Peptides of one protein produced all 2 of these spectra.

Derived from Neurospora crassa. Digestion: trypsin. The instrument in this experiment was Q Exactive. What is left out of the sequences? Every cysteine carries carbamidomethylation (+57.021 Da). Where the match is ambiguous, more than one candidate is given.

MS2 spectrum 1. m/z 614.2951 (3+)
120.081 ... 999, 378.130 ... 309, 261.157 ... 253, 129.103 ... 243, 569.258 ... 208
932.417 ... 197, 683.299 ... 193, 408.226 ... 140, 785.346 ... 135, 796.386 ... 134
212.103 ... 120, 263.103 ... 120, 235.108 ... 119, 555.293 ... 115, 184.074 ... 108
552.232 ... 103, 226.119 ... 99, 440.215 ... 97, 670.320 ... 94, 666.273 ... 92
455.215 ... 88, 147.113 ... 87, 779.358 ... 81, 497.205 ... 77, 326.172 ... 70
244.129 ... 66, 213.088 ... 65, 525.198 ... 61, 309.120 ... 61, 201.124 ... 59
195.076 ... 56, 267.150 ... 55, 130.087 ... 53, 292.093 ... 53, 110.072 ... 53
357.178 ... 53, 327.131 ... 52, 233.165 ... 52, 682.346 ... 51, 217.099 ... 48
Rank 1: NPDLENLLFDDFFNK
How sure: 99%
Alternative assignments: none
Fragment ions: 147.113 (y1), 261.157 (y2), 408.226 (y3), 555.293 (y4), 670.320 (y5), 785.346 (y6), 932.417 (y7), 212.103 (b2), 327.131 (b3), 440.215 (b4), 569.258 (b5), 683.299 (b6), 796.386 (b7), 129.103 (y1-H2O), 130.087 (y1-NH3), 244.129 (y2-NH3), 195.076 (b2-NH3), 309.120 (b3-H2O), 552.232 (b5-NH3), 666.273 (b6-NH3), 779.358 (b7-NH3), 213.088 (internal PD), 235.108 (internal FD-CO), 263.103 (internal FD), 326.172 (internal PDL), 357.178 (internal LEN), 378.130 (internal FDD), 455.215 (internal PDLE), 525.198 (internal FDDF), 682.346 (internal PDLENL), 120.081 (imm(F))

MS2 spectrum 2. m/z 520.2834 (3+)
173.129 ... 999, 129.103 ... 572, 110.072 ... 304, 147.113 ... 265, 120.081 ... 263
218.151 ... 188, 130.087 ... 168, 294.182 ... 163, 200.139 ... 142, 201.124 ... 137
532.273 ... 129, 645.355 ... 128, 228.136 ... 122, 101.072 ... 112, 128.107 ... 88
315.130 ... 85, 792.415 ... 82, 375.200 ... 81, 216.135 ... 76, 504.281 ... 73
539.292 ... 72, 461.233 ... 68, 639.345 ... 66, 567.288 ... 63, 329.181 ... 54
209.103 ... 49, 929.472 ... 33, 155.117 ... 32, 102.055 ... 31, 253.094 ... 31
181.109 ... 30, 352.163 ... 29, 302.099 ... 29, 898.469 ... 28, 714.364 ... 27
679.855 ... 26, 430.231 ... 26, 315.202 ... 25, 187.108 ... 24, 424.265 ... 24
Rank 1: TVSKVDHFLANEAK
How sure: 90%
Alternative assignments: none
Fragment ions: 147.113 (y1), 218.151 (y2), 461.233 (y4), 532.273 (y5), 645.355 (y6), 792.415 (y7), 929.472 (y8), 679.855 (y12++), 201.124 (b2), 129.103 (y1-H2O), 130.087 (y1-NH3), 200.139 (y2-H2O), 329.181 (y3-H2O), 375.200 (b7-H2O++), 173.129 (a2), 187.108 (internal VS), 216.135 (internal SK), 253.094 (internal DH), 315.130 (internal ANE), 315.202 (internal VSK), 352.163 (internal VDH), 430.231 (internal SKVD), 102.055 (imm(E)), 110.072 (imm(H)), 120.081 (imm(F))

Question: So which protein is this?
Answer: 6-phosphogluconate dehydrogenase, decarboxylating (ppm-2, Q7SFZ4).

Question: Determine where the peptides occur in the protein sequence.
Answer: TVSKVDHFLANEAK (37-50), NPDLENLLFDDFFNK (385-399).

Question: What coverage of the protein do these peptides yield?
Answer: In residues: 29 of 492, or 6%.